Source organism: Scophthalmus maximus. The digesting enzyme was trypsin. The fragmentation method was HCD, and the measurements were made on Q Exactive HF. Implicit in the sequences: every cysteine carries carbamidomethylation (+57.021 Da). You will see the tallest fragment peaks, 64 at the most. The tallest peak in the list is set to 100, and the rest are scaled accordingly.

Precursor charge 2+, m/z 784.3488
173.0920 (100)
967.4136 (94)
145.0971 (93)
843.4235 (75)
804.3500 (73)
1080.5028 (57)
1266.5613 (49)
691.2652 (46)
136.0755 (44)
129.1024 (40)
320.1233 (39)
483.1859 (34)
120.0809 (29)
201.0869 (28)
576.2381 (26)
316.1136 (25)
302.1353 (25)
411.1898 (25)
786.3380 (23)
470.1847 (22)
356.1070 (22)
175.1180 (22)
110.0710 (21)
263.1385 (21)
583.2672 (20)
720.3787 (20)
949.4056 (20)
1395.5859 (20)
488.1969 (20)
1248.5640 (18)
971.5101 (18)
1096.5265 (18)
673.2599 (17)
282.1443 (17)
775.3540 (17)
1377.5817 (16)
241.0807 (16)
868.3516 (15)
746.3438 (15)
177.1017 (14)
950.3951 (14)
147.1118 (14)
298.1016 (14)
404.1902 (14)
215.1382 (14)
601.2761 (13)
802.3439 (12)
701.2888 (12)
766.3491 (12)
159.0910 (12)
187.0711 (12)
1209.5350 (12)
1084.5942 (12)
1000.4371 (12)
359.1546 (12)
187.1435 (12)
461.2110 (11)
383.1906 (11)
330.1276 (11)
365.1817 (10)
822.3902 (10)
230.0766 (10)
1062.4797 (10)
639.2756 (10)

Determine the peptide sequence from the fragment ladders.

Precursor m/z = 784.3488, charge = 2+, neutral mass = 1566.683 Da.

y series, read from the C-terminus, starting from water plus a proton (19.018):
y? 404.1902: +385.1724 = an unresolved gap
y? 461.2110: +57.0208 = G
y? 576.2381: +115.0271 = D
y? 691.2652: +115.0271 = D
y? 804.3500: +113.0848 = L/I
y? 967.4136: +163.0636 = Y
y? 1080.5028: +113.0892 = L/I
y? 1209.5350: +129.0322 = E
y? 1266.5613: +57.0263 = G
y? 1395.5859: +129.0246 = E
Between the last y ion and the whole peptide (MH+): 172.10 = a gap that could be A + T

For the b series, read from the N-terminus and start from a proton (1.007):
b2 173.0920: +172.0847 = a gap that could be A + T
b3 302.1353: +129.0433 = E
b4 359.1546: +57.0193 = G
b5 488.1969: +129.0423 = E
b6 601.2761: +113.0792 = L/I

From these steps alone: (172.0847 Da)EGELYLDDG(385.1724 Da). L stands for leucine or isoleucine, which have the same mass.

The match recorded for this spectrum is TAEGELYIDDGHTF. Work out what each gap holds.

TA weighs 172.085, for the gap of 172.0847.
HTF weighs 385.175, for the gap of 385.1724.
Its calculated mass is 1566.684 Da, and the precursor gives 1566.683.

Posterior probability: 99%
Assignments: 173.0920 b2 | 967.4136 y8 | 145.0971 a2 | 804.3500 y7 | 1080.5028 y9 | 1266.5613 y11 | 691.2652 y6 | 136.0755 Imm-Y | 120.0809 Imm-F | 201.0869 internal-AE | 576.2381 y5 | 316.1136 internal-EGE | 302.1353 b3 | 786.3380 y7-H2O | 470.1847 b5-H2O | 110.0710 Imm-H | 583.2672 b6-H2O | 949.4056 y8-H2O | 1395.5859 y12 | 488.1969 b5 | 1248.5640 y11-H2O | 673.2599 y6-H2O | 1377.5817 y12-H2O | 746.3438 b7-H2O | 298.1016 internal-EGE-H2O | 404.1902 y3 | 601.2761 b6 | 187.0711 internal-EG | 1209.5350 y10 | 359.1546 b4 | 461.2110 y4 | 1062.4797 y9-H2O